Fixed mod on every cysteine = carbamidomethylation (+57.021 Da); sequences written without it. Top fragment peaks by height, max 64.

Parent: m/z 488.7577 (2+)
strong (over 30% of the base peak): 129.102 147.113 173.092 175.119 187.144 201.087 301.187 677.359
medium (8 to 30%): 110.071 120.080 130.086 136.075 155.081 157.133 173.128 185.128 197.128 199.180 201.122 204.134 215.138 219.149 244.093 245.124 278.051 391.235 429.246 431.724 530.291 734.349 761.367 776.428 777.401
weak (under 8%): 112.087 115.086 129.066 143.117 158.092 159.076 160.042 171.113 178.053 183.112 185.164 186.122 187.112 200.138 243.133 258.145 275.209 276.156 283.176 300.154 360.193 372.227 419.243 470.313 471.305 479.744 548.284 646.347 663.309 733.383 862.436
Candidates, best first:
  AEVFTGAPGK, probability 0.99
Calculated monoisotopic mass: 975.5025 Da | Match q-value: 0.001 | Specificity: one end was not made by the enzyme
Peaks accounted for:
- 120.080: immonium F
- 129.066: int GA
- 129.102: y1-H2O
- 130.086: y1-NH3
- 147.113: y1
- 155.081: int PG
- 159.076: int TG
- 173.092: a2
- 186.122: y2-H2O
- 201.087: b2
- 204.134: y2
- 283.176: y3-H2O
- 300.154: b3
- 301.187: y3
- 372.227: y4
- 429.246: y5
- 530.291: y6
- 677.359: y7
- 776.428: y8

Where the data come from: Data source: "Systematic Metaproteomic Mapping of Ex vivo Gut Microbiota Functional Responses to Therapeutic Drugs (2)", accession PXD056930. Sample details: organism: human gut metagenome; material: feces (ex vivo cultured gut microbiota). Digestion of the proteins employed trypsin. Fragmentation was carried out by HCD, with Orbitrap Exploris 480 as the instrument.